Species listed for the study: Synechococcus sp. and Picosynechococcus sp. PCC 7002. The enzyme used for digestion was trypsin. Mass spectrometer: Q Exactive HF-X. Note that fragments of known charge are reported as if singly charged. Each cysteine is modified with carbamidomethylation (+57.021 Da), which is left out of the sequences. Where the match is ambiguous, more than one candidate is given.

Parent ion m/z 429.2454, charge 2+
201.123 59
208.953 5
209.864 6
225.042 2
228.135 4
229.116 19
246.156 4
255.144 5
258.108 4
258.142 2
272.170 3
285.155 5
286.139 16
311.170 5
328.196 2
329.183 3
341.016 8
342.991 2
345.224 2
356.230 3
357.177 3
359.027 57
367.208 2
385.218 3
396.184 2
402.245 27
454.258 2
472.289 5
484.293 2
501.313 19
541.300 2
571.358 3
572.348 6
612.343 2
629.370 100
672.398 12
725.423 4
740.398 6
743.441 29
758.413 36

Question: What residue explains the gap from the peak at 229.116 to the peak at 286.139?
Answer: The gap amounts to 57.023; the matching residue is glycine (G) at residue mass 57.021.

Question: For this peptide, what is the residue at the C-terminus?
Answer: Arginine, symbol R.

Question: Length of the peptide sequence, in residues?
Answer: A total of 9 residues.

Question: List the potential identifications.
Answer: VEGAVGVAR
Confidence: 99%
Not ruled out: none in contention

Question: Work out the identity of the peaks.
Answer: a2+ 201.123, internal GAV 228.135, b2+ 229.116, y2+ 246.156, internal EGA 258.108, a3+ 258.142, internal GAVG 285.155, b3+ 286.139, y3-NH3+ 328.196, a4+ 329.183, y3+ 345.224, b4+ 357.177, y4-NH3+ 385.218, y4+ 402.245, y5-NH3+ 484.293, y5+ 501.313, y6+ 572.348, b7+ 612.343, y7+ 629.370, y8-H2O+ 740.398, y8+ 758.413

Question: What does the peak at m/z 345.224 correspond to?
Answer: mz=345.224; ion=y3+; description=the last 3 residues (VAR), charge 1+

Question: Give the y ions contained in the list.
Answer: y2, y3, y4, y5, y6, y7 and y8.

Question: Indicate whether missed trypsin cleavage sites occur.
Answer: Zero missed sites.